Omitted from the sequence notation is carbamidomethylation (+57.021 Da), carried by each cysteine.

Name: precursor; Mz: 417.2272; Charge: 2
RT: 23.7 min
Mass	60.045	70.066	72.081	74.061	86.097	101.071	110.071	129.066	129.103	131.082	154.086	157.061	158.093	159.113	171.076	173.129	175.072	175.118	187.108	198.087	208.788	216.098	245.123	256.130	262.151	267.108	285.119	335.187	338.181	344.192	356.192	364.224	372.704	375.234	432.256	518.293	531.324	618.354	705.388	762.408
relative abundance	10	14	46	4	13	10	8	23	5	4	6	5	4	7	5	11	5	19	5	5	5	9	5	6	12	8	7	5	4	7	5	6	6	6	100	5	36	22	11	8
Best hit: AGSSVGISR (confidence 0.99)
PTMs: none
Molecular formula: C33H60N12O13
Calculated monoisotopic mass: 832.4403 Da
Precursor error: -0.5 ppm
Intensity explained: 79%
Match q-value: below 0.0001
Protein match: D-alanine--D-alanine ligase (ddl, A0A9R0U743)
Position in protein: 190-198
Taxon: Amycolatopsis mediterranei
Order not shown by the fragments: none
Marked peaks:
60.045: imm(S)
72.081: imm(V)
86.097: imm(L/I)
101.071: a2
129.066: b2
157.061: internal SS-H2O
158.093: y1-NH3
159.113: internal SV-CO
175.072: internal SS
175.118: y1
187.108: internal SV
198.087: b3-H2O
216.098: b3
245.123: y2-NH3
262.151: y2
285.119: b4-H2O
344.192: y7-H2O^2
372.704: y8-H2O^2
375.234: y3
432.256: y4
531.324: y5
618.354: y6
705.388: y7
762.408: y8

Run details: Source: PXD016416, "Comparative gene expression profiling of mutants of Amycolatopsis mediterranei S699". Species sampled: Amycolatopsis mediterranei S699. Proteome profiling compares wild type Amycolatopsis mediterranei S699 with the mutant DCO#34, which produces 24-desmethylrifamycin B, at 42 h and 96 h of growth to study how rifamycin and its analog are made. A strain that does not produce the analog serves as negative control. The sample: material: cells. Proteolytic enzyme: trypsin. The experiment used Q Exactive as its mass spectrometer.